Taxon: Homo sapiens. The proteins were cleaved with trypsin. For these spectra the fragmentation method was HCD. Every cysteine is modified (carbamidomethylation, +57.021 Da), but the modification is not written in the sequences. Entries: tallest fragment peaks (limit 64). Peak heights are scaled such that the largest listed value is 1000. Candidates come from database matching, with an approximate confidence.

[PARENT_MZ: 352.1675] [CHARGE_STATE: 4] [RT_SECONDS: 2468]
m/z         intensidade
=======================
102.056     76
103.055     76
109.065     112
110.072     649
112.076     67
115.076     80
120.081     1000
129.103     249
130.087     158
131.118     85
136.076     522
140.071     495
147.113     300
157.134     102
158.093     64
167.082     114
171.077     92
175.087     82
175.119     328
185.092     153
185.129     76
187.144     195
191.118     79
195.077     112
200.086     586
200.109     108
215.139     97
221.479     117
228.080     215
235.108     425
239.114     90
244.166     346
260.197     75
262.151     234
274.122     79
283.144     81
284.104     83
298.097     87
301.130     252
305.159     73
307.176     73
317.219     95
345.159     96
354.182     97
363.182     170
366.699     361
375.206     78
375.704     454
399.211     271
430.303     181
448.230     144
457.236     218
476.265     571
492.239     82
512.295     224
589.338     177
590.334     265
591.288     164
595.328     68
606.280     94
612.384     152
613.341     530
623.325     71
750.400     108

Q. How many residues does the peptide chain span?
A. Number of residues: 11.

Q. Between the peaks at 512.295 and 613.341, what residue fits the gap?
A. Gap: 101.046 | Match: threonine (T) | Residue mass: 101.048

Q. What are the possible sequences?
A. ETDFYHTLHSR - confident

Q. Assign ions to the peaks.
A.
102.056  a1
110.072  imm(H)
120.081  imm(F)
136.076  imm(Y)
158.093  y1-NH3
175.119  y1
187.144  internal TL-CO
200.109  y3(2+)
215.139  internal TL
239.114  internal HT
262.151  y2
301.130  internal YH
305.159  y7(3+)
307.176  y5(2+)
354.182  y8(3+)
366.699  y6-H2O(2+)
375.704  y6(2+)
399.211  y3
448.230  y7-H2O(2+)
457.236  y7(2+)
512.295  y4
595.328  y5-H2O
613.341  y5
750.400  y6

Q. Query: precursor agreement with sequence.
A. Calculation gives m/z 352.1678, hence an error of -0.9 ppm.

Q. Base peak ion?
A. m/z 120.081 is due to imm(F), that is, the immonium ion of phenylalanine.

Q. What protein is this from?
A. Disks large homolog 5 (DLG5, Q8TDM6), residues 222 to 232.

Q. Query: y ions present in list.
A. y1, y2, y3, y4, y5, y6, y7 and y8.